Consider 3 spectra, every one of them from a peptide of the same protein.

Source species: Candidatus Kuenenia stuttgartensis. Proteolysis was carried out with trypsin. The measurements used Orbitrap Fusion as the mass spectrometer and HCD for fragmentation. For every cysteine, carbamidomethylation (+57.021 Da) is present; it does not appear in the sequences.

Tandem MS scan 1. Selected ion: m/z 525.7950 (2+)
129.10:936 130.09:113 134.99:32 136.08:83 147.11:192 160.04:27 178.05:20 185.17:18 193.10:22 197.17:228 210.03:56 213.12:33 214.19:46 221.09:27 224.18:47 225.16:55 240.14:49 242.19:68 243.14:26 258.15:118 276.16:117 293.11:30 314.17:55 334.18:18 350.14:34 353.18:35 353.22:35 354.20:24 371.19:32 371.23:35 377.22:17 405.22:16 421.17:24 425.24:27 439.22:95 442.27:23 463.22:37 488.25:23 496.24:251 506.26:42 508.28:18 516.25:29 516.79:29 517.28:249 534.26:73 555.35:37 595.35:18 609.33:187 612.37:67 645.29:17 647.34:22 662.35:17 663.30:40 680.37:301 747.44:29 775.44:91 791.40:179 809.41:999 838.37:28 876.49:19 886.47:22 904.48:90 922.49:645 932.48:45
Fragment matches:
- 147.11: y1 +K
- 276.16: y2 +E
- 439.22: y3 +Y
- 496.24: y4 +G
- 609.33: y5 +L
- 680.37: y6 +A
- 809.41: y7 +E
- 922.49: y8 +I
- 242.19: b2 +KI
- 371.23: b3 +E
- 442.27: b4 +A
- 555.35: b5 +L
- 612.37: b6 +G
- 775.44: b7 +Y
- 904.48: b8 +E
- 129.10: y1-H2O
- 130.09: y1-NH3
- 258.15: y2-H2O
- 662.35: y6-H2O
- 791.40: y7-H2O
- 224.18: b2-H2O
- 225.16: b2-NH3
- 353.22: b3-H2O
- 354.20: b3-NH3
- 425.24: b4-NH3
- 213.12: b4-NH3++
- 595.35: b6-NH3
- 886.47: b8-H2O
- 214.19: a2
- 747.44: a7
- 876.49: a8
- 516.79: precursor-H2O++
- 517.28: precursor-NH3++
- 193.10: int(GY-CO)
- 221.09: int(GY)
- 243.14: int(IE)
- 293.11: int(YE)
- 314.17: int(IEA)
- 334.18: int(LGY)
- 350.14: int(GYE)
- 371.19: int(EALG)
- 405.22: int(ALGY)
- 463.22: int(LGYE)
- 136.08: imm Y
Candidate peptides:
#1 KIEALGYEK: 0.99

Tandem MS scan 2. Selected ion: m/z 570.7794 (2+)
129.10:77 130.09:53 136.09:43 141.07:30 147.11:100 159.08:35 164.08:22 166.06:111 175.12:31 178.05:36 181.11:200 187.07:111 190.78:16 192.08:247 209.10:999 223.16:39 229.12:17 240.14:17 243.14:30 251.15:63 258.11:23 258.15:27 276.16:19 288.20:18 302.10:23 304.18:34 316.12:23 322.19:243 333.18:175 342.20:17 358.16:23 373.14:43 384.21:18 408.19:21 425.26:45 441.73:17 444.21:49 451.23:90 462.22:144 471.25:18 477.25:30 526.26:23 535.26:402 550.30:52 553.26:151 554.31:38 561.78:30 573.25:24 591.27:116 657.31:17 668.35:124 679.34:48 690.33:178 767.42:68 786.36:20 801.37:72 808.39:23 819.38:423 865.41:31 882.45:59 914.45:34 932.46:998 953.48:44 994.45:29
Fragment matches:
- 147.11: y1 +K
- 276.16: y2 +E
- 333.18: y3 +G
- 462.22: y4 +E
- 591.27: y5 +E
- 690.33: y6 +V
- 819.38: y7 +E
- 932.46: y8 +L
- 535.26: y9++ +H
- 209.10: b2 +AH
- 322.19: b3 +L
- 451.23: b4 +E
- 550.30: b5 +V
- 679.34: b6 +E
- 808.39: b7 +E
- 865.41: b8 +G
- 994.45: b9 +E
- 129.10: y1-H2O
- 130.09: y1-NH3
- 258.15: y2-H2O
- 444.21: y4-H2O
- 573.25: y5-H2O
- 801.37: y7-H2O
- 914.45: y8-H2O
- 526.26: y9-H2O++
- 304.18: b3-H2O
- 181.11: a2
- 561.78: precursor-H2O++
- 159.08: int(EG-CO)
- 187.07: int(EG)
- 223.16: int(HL-CO)
- 229.12: int(EV)
- 243.14: int(LE)
- 251.15: int(HL)
- 316.12: int(EEG)
- 342.20: int(LEV)
- 358.16: int(EVE)
- 471.25: int(LEVE)
Candidate peptides:
#1 AHLEVEEGEK: 0.99

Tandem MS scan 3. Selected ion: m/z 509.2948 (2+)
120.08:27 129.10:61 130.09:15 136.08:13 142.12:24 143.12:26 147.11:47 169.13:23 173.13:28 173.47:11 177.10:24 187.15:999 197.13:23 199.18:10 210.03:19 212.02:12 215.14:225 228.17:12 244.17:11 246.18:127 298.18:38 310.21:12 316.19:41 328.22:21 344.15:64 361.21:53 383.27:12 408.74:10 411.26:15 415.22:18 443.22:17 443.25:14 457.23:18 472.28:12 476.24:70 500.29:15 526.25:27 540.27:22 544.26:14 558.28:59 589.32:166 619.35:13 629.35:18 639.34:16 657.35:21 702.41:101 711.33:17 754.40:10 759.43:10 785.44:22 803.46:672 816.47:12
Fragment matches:
- 147.11: y1 +K
- 246.18: y2 +V
- 361.21: y3 +D
- 476.24: y4 +D
- 589.32: y5 +L
- 702.41: y6 +L
- 803.46: y7 +T
- 215.14: b2 +TI
- 316.19: b3 +T
- 129.10: y1-H2O
- 130.09: y1-NH3
- 228.17: y2-H2O
- 785.44: y7-H2O
- 197.13: b2-H2O
- 298.18: b3-H2O
- 411.26: b4-H2O
- 754.40: b7-H2O
- 187.15: a2
- 500.29: precursor-H2O++
- 310.21: int(ITL-H2O)
- 328.22: int(ITL)
- 344.15: int(LDD)
- 443.22: int(LDDV)
- 443.25: int(TLLD)
- 457.23: int(LLDD)
Candidate peptides:
#1 TITLLDDVK: 0.99

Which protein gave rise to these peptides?
DNA-directed RNA polymerase subunit beta' (rpoC, Q1Q127, Kuenenia stuttgartiensis).

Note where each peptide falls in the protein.
TITLLDDVK (614-622), KIEALGYEK (861-869), AHLEVEEGEK (1081-1090).

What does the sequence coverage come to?
2%, that is 28 of 1369 residues.